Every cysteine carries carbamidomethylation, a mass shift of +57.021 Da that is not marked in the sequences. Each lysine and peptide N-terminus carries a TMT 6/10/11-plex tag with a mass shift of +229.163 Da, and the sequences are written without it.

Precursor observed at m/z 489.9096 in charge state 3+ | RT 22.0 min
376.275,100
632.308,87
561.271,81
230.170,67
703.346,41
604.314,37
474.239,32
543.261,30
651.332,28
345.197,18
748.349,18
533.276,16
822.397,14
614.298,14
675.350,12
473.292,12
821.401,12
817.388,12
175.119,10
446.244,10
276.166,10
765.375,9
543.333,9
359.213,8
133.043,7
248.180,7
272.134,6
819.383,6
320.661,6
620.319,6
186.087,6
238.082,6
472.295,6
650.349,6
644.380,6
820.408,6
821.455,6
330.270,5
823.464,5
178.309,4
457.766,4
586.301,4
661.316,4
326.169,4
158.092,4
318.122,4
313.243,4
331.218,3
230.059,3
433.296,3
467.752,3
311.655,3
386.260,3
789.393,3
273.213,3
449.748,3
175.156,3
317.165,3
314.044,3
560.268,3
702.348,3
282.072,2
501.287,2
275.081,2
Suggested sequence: DESAANCDK (0.99)
Elemental formula: C53[13C]8H100N14[15N]2O23S
From protein: Albumin (Alb, P07724)
Location: 80-88
Species: Mus musculus
Precursor neutral mass: 1466.707 Da
Cleavage: one end was not made by the enzyme
Residues whose order the peaks leave open: C7-D8
Annotated peaks:
- imm. C(cam), 133.043
- internal-AN-28, 158.092
- internal-AN, 186.087
- whole tag, 230.170
- internal-NC, 275.081
- y3-18^2, 317.165
- y3^2, 326.169
- b1, 345.197
- y1, 376.275
- a2, 446.244
- y2-18, 473.292
- b2, 474.239
- a3, 533.276
- b3-18, 543.261
- b3, 561.271
- a4, 604.314
- b4-18, 614.298
- b4, 632.308
- y3, 651.332
- a5, 675.350
- b5, 703.346
- y4-17, 748.349
- y4, 765.375
- a6, 789.393
- b6, 817.388
- y5-17, 819.383

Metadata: Source organism: Mus musculus. Recorded for this sample: material: jejunal tissue. Enzymatic digestion was performed using trypsin. Precursors were fragmented using HCD; instrument: Orbitrap Fusion Lumos.